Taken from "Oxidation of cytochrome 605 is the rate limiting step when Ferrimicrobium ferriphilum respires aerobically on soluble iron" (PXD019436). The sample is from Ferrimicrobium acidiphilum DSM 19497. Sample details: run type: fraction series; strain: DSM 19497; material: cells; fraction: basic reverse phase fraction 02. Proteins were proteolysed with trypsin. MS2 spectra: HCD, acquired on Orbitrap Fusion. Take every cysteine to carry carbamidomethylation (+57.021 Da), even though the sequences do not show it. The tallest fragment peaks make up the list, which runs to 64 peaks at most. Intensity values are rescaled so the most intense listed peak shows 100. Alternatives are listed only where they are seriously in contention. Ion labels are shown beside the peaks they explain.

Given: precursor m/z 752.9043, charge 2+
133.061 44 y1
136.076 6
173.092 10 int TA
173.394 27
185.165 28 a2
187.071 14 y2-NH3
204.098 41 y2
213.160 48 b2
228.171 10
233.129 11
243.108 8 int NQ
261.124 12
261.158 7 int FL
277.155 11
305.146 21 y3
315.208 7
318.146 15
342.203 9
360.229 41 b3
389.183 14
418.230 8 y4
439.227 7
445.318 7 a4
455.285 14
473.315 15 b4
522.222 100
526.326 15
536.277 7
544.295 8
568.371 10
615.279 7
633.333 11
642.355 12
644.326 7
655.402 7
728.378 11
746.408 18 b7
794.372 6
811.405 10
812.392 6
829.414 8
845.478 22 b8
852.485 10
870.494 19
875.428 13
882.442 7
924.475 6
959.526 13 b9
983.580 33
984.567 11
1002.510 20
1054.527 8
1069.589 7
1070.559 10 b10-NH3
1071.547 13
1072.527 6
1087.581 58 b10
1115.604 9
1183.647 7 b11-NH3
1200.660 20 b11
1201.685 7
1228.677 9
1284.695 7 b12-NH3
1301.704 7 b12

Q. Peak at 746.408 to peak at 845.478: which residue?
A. The distance between the peaks is 99.070, which fits the residue mass of valine (V), 99.068.

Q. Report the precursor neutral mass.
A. Neutral mass = 2 × (m/z − 1.00728) = 1503.794 Da.

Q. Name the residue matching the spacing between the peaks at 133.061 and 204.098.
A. The difference is 71.037, which corresponds to alanine (A), residue mass 71.037.

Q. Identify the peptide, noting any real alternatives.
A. IVFLGSEVNQLTAN (99%)

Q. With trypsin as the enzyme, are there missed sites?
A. No missed cleavages.